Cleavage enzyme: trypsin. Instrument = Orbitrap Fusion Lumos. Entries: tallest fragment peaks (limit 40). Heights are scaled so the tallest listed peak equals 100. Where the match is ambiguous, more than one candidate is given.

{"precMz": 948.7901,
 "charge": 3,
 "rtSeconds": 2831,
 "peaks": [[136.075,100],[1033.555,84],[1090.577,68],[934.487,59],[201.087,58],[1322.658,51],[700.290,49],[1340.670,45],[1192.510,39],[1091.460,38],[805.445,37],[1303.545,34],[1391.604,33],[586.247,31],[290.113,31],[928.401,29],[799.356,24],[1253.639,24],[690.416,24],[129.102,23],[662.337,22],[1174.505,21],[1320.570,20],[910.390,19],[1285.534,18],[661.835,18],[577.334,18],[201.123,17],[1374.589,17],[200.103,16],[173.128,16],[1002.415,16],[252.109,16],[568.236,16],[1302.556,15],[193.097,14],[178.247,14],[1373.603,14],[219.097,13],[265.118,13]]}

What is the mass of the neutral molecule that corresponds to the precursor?
2843.348 Da, from (m/z − 1.00728) × 3.

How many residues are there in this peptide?
The peptide is 25 residues long.

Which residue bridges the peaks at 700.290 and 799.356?
A difference of 99.066 is observed; it matches valine (V), residue mass 99.068.

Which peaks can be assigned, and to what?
{"136.08": "immonium Y", "173.13": "int(SI-CO)", "200.10": "int(AQ)", "201.09": "y_2-H2O", "201.12": "int(SI)", "219.10": "y_2", "252.11": "int(NH)", "265.12": "int(TY)", "568.24": "y_5-H2O", "577.33": "b_5", "586.25": "y_5", "661.84": "b_12-H2O^2", "662.34": "b_12-H2O^2 iso1", "690.42": "b_6", "700.29": "y_6", "799.36": "y_7", "805.45": "b_7", "910.39": "y_8-H2O", "928.40": "y_8", "934.49": "b_8", "1033.56": "b_9", "1090.58": "b_10", "1091.46": "y_9", "1174.51": "y_10-H2O", "1192.51": "y_10", "1253.64": "b_11", "1302.56": "y_11-H2O", "1303.55": "y_11-NH3", "1320.57": "y_11", "1322.66": "b_12-H2O", "1340.67": "b_12", "1373.60": "y_12-H2O", "1374.59": "y_12-NH3", "1391.60": "y_12"}

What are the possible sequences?
#1 KLTYALDEVGYSIAQTYEVNHTEEA - 0.99

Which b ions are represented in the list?
b5, b6, b7, b8, b9, b10, b11 and b12.

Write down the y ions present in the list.
y2, y5, y6, y7, y8, y9, y10, y11 and y12.

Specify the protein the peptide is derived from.
MotA/TolQ/ExbB proton channel family protein (CLI71_07610, A0A0H5B5E1), residues 255 to 279 (not unique: other genes encoding it, 1).

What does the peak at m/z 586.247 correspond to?
The signal at m/z 586.247 is annotated y_5: the last 5 residues (HTEEA), charge 1+.